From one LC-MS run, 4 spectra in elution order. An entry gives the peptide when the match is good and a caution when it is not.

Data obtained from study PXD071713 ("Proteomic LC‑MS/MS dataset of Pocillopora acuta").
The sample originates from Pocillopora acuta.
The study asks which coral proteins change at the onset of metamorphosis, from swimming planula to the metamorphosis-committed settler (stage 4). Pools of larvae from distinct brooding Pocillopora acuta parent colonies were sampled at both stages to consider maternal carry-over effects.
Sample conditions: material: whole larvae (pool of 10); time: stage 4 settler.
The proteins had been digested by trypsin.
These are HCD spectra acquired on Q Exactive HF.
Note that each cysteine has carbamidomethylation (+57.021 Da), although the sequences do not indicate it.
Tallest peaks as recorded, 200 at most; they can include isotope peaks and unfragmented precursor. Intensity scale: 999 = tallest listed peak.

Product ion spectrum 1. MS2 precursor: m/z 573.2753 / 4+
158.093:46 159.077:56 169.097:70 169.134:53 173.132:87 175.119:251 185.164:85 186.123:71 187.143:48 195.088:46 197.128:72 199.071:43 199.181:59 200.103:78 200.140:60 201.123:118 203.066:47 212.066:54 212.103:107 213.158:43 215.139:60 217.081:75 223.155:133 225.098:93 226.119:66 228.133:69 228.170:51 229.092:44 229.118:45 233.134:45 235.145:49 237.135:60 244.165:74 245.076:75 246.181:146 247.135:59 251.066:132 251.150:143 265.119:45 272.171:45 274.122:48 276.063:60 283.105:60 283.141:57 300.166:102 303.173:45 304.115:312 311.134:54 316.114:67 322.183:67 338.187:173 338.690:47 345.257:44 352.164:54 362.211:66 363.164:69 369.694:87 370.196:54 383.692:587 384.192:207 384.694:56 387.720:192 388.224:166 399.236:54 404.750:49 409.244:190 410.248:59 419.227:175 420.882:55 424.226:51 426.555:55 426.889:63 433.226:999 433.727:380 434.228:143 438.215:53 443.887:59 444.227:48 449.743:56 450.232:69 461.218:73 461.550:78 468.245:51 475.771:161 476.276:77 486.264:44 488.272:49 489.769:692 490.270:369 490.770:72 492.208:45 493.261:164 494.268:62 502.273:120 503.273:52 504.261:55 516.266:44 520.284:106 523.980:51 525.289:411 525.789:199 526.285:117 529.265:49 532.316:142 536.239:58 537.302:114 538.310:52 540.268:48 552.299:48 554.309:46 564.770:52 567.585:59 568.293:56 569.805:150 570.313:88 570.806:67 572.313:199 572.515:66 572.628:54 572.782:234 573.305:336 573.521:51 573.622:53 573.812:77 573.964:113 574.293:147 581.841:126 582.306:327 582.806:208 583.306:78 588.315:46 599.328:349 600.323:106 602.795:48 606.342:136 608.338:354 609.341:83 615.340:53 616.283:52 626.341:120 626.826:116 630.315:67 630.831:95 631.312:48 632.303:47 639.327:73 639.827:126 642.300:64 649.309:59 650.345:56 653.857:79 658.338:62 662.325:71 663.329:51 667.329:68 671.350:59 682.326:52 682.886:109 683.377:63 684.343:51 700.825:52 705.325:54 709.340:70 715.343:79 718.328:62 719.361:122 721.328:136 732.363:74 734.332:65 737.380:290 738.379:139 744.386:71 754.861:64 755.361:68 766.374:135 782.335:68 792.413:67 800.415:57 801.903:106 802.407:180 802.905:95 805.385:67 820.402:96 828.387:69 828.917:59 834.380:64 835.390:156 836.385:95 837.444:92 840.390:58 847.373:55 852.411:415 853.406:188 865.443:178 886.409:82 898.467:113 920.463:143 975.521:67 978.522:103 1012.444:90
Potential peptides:
1. RQAHLCVLANNCDEAQYVK as its M+1 isotope (confidence 85%)
2. RQAHLCVLANN[+0.9840]CDEAQYVK (confidence 15%)
The extra dalton could be deamidation or an isotope peak.
Modified residues: only the fixed ones
Matched intensity: 45%
Bonds covered: 14 of 18
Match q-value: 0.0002
Annotation, assuming the first: 185.164 [int(VL-CO)], 200.103 [int(QA)], 213.158 [int(VL)], 217.081 [int(DE-CO)], 223.155 [int(HL-CO)], 228.170 [y2-H2O], 229.092 [int(NN)], 245.076 [int(DE)], 246.181 [y2], 247.135 [b4 2+], 251.150 [int(HL)], 274.122 [int(LC)], 276.063 [int(CD)], 316.114 [int(DEA)], 363.164 [int(AQY)], 383.692 [b6 2+], 384.192 [b6 2+ isotope], 384.694 [b6 2+ 2nd isotope], 409.244 [y3], 410.248 [y3 isotope], 424.226 [b7-H2O 2+], 426.555 [b11 3+], 426.889 [b11 3+ isotope], 433.226 [b7 2+], 433.727 [b7 2+ isotope], 434.228 [b7 2+ 2nd isotope], 444.227 [int(CVLA)], 489.769 [b8 2+], 490.270 [b8 2+ isotope], 490.770 [b8 2+ 2nd isotope], 492.208 [int(EAQY)], 493.261 [b4], 494.268 [b4 isotope], 525.289 [b9 2+], 525.789 [b9 2+ isotope], 537.302 [y4], 538.310 [y4 isotope], 582.306 [b10 2+], 582.806 [b10 2+ isotope], 583.306 [b10 2+ 2nd isotope], 606.342 [b5], 608.338 [y5], 609.341 [y5 isotope], 630.315 [b11-H2O 2+], 639.327 [b11 2+], 639.827 [b11 2+ isotope], 719.361 [y6-H2O], 737.380 [y6], 738.379 [a6], 766.374 [b6], 835.390 [y7-NH3], 837.444 [a7], 852.411 [y7], 853.406 [y7 isotope], 865.443 [b7], 978.522 [b8], 1012.444 [y8]

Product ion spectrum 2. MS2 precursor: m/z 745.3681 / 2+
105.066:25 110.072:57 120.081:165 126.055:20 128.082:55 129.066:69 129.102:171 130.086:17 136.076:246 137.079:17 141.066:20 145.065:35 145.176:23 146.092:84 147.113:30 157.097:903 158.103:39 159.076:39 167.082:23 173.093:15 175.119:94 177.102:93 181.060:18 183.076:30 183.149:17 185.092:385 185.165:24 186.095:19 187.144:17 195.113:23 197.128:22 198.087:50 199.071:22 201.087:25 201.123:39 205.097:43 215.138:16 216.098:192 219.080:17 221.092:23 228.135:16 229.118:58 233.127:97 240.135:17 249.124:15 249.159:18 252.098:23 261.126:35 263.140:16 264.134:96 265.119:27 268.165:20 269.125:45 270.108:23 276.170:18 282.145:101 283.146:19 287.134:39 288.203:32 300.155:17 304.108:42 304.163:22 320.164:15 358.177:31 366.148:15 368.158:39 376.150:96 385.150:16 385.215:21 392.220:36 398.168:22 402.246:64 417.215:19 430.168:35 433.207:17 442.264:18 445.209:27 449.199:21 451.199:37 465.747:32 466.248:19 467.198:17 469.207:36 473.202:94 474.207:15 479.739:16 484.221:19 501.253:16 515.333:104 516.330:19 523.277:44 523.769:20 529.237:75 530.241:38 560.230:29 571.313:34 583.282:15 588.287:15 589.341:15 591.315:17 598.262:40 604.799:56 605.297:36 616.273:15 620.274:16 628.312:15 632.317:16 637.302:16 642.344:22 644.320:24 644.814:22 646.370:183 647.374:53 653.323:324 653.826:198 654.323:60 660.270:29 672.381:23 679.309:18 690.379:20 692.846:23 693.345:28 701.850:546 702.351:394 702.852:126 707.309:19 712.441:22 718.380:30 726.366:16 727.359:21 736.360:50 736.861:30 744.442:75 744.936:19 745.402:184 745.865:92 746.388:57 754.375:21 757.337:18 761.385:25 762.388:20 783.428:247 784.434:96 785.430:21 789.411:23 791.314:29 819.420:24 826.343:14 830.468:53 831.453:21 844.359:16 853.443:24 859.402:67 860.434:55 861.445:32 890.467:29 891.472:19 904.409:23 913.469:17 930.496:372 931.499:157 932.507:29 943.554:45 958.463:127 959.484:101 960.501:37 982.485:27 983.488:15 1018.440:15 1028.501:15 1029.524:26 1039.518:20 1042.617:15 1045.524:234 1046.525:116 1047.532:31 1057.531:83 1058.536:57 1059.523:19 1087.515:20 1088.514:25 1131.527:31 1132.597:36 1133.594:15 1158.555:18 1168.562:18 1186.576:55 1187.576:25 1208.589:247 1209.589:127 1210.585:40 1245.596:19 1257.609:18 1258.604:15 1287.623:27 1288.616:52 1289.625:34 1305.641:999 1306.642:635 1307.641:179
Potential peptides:
1. SPPYDFHMLNLR (confidence 99%)
Modified residues: none
Matched intensity: 66%
Bonds covered: 11 of 11
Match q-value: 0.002
Peptide ends: one end was not made by the enzyme
Annotation: 110.072 [H immonium], 120.081 [F immonium], 136.076 [Y immonium], 137.079 [Y immonium isotope], 157.097 [a2], 167.082 [b2-H2O], 175.119 [y1], 185.092 [b2], 186.095 [b2 isotope], 195.113 [int(PP)], 228.135 [int(LN)], 233.127 [int(PY-CO)], 261.126 [int(PY)], 264.134 [b3-H2O], 282.145 [b3], 283.146 [b3 isotope], 288.203 [y2], 358.177 [int(PPY)], 376.150 [int(PYD)], 385.215 [y3-NH3], 392.220 [y6 2+], 402.246 [y3], 417.215 [a4], 445.209 [b4], 473.202 [int(PPYD)], 474.207 [int(PPYD) isotope], 515.333 [y4], 560.230 [b5], 604.799 [y9 2+], 605.297 [y9 2+ isotope], 620.274 [int(PPYDF)], 644.320 [y10-H2O 2+], 646.370 [y5], 647.374 [y5 isotope], 653.323 [y10 2+], 653.826 [y10 2+ isotope], 654.323 [y10 2+ 2nd isotope], 679.309 [a6], 692.846 [y11-H2O 2+], 693.345 [y11-H2O 2+ isotope], 701.850 [y11 2+], 702.351 [y11 2+ isotope], 702.852 [y11 2+ 2nd isotope], 707.309 [b6], 736.360 [precursor-H2O 2+], 736.861 [precursor-H2O 2+ isotope], 783.428 [y6], 784.434 [y6 isotope], 791.314 [int(PYDFHM)], 844.359 [b7], 913.469 [y7-NH3], 930.496 [y7], 931.499 [y7 isotope], 932.507 [y7 2nd isotope], 1028.501 [y8-NH3], 1045.524 [y8], 1046.525 [y8 isotope], 1047.532 [y8 2nd isotope], 1208.589 [y9], 1209.589 [y9 isotope], 1210.585 [y9 2nd isotope], 1287.623 [y10-H2O], 1288.616 [y10-NH3], 1289.625 [y10-NH3 isotope], 1305.641 [y10], 1306.642 [y10 isotope], 1307.641 [y10 2nd isotope]

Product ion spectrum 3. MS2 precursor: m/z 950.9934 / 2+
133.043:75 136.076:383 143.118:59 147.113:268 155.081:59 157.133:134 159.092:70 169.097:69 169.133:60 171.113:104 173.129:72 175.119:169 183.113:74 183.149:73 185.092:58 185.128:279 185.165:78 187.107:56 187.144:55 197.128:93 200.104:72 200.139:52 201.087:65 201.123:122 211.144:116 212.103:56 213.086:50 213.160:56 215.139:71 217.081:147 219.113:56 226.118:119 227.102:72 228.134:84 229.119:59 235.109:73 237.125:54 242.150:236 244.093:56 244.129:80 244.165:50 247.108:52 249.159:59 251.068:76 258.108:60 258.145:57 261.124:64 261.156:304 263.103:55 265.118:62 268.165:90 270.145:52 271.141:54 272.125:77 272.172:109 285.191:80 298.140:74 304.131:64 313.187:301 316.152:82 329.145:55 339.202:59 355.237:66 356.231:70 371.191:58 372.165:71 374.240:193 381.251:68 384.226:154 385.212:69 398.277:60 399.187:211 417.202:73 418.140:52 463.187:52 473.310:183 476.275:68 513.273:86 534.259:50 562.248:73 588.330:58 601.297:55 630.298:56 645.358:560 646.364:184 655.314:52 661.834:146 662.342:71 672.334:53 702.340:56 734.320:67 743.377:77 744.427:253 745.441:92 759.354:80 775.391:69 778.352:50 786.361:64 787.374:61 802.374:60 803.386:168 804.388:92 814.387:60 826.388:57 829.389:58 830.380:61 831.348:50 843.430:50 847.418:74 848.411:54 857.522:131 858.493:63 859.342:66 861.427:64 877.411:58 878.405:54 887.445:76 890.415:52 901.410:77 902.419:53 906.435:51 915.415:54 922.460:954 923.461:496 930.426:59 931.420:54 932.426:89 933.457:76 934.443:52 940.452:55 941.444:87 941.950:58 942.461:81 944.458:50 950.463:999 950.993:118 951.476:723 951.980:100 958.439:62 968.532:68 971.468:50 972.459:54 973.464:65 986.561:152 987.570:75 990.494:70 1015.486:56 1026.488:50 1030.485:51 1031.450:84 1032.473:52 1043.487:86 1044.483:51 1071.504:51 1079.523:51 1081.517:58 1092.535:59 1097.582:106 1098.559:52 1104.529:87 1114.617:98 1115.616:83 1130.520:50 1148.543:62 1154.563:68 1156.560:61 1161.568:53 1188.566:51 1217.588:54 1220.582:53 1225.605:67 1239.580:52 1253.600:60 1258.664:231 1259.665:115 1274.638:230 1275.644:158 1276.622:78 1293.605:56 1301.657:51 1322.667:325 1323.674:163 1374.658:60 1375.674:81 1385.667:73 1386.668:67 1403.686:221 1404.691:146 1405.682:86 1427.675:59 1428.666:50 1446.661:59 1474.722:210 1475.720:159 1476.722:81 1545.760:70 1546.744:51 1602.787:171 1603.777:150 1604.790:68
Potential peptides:
1. LAIGAAECQELVGDVLNK as its M+1 isotope (confidence 99%)
Modified residues: only the fixed ones
Matched intensity: 31%
Bonds covered: 16 of 17
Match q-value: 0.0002
Annotation: 133.043 [C(cam) immonium], 147.113 [y1], 157.133 [a2], 185.128 [b2], 200.104 [int(GAA)], 242.150 [int(AIG)], 244.129 [y2-NH3], 261.156 [y2], 272.125 [int(AAE)], 313.187 [int(AIGA)], 329.145 [int(GAAE)], 355.237 [b4], 356.231 [y3-H2O], 371.191 [int(QEL)], 374.240 [y3], 385.212 [int(LVGD)], 418.140 [int(ECQ)], 473.310 [y4], 588.330 [y5], 645.358 [y6], 646.364 [y6 isotope], 702.340 [y12 2+], 744.427 [y7], 857.522 [y8], 968.532 [y9-H2O], 986.561 [y9], 987.570 [y9 isotope], 1015.486 [a10], 1043.487 [b10], 1044.483 [b10 isotope], 1097.582 [y10-NH3], 1114.617 [y10], 1115.616 [y10 isotope], 1156.560 [b11], 1274.638 [y11], 1275.644 [y11 isotope], 1385.667 [y12-H2O], 1386.668 [y12-H2O isotope], 1403.686 [y12], 1404.691 [y12 isotope], 1427.675 [b14], 1428.666 [b14 isotope], 1474.722 [y13], 1475.720 [y13 isotope], 1476.722 [y13 2nd isotope], 1545.760 [y14], 1602.787 [y15], 1603.777 [y15 isotope], 1604.790 [y15 2nd isotope]

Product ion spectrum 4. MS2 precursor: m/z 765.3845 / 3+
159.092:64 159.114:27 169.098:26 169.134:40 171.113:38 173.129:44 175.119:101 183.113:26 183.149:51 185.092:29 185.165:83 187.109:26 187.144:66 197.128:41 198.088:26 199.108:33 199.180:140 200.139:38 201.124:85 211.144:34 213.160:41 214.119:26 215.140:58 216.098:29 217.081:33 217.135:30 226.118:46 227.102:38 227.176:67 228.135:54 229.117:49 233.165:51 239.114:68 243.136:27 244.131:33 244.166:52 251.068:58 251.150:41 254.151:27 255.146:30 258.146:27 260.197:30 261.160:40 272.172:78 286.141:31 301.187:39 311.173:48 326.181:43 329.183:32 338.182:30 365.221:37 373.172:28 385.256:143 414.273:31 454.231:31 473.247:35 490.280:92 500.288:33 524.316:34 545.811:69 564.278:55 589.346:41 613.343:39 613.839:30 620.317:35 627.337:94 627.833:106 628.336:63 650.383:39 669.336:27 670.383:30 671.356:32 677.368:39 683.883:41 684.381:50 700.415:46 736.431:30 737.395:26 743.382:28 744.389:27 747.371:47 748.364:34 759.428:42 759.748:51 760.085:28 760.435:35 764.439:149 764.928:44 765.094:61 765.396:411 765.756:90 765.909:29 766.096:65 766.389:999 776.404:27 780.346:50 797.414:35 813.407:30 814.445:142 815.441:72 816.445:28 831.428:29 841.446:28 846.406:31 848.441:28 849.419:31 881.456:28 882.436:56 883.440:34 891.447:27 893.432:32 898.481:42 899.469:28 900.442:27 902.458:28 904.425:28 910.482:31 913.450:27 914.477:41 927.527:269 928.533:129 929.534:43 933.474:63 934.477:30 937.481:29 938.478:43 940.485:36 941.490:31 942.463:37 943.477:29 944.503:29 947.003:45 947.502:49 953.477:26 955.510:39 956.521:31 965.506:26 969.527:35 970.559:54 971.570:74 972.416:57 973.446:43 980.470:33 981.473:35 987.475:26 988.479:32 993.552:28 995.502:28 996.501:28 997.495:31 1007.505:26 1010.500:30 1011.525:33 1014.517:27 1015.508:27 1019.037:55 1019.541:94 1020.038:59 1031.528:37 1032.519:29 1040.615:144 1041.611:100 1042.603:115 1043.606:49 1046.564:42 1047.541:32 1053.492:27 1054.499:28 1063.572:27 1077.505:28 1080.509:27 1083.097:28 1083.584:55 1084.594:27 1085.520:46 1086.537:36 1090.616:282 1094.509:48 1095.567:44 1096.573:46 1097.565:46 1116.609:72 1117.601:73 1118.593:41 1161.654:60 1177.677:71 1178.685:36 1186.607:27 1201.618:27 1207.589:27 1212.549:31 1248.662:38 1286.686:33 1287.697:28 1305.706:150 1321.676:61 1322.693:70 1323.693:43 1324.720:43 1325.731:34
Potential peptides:
1. HLYTLDGGDILNSLCFSPNR as its M+2 isotope (confidence 65%)
Annotation: 175.119 [y1], 251.150 [b2], 473.247 [y4], 620.317 [y5], 743.382 [b6], 744.389 [b6 isotope], 780.346 [y6], 893.432 [y7], 980.470 [y8], 981.473 [y8 isotope], 1085.520 [b10], 1094.509 [y9], 1207.589 [y10]